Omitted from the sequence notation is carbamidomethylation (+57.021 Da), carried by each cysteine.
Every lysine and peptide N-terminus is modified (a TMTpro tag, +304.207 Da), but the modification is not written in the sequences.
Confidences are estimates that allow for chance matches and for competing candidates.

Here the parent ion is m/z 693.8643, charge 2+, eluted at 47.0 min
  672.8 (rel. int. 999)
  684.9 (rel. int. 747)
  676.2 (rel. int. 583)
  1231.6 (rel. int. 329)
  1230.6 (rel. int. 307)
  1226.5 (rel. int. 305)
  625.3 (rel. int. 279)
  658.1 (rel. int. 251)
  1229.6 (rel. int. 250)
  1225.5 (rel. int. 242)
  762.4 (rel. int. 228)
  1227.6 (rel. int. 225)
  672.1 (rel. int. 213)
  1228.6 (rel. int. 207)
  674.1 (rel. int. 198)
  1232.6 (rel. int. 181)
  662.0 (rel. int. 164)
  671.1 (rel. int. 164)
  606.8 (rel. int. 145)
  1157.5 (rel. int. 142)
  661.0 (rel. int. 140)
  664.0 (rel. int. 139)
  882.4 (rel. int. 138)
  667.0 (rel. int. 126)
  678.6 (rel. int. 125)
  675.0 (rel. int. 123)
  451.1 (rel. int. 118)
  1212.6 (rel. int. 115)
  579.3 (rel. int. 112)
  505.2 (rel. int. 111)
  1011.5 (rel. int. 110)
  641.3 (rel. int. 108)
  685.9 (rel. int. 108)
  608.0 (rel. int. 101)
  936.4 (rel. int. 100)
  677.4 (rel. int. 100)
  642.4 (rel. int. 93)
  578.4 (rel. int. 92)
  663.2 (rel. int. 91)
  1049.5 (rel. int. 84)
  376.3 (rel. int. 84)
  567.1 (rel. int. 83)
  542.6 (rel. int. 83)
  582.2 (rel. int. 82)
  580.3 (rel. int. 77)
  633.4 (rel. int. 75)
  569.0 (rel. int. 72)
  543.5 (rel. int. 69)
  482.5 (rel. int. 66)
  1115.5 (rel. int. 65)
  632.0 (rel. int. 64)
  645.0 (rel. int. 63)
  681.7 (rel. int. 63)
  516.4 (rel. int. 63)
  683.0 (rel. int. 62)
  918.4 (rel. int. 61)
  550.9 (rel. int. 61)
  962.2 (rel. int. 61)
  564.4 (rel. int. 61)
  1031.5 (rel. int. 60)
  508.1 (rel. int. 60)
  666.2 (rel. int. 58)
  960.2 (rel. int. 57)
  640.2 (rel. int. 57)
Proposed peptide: AEQESSLYR (confidence 0.99)
Calculated mass: 1385.7111 Da; Precursor error: +2.1 ppm; Share of listed intensity explained: 23%; Taxon: Rattus norvegicus; Measured neutral mass: 1385.714 Da
Fragment assignments: 684.9 parent-H2O++, 625.3 y5, 762.4 b4, 882.4 y7, 451.1 y3, 1212.6 b8, 505.2 b2, 1011.5 y8, 936.4 b6, 1049.5 b7, 376.3 b1, 633.4 b3, 918.4 b6-H2O, 1031.5 b7-H2O

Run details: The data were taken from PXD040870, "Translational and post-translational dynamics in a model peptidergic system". Taxon: Rattus norvegicus. The sample: strain: Sprague Dawley; material: supraoptic nucleus (neuronal cell bodies); group: treatments mixed within TMT plex: control and 48 h water deprivation; fraction: 13. The digest was prepared with trypsin. Instrument: Orbitrap Fusion Lumos; fragmentation: CID. Low-resolution MS/MS; allow 0.5 m/z on fragment masses.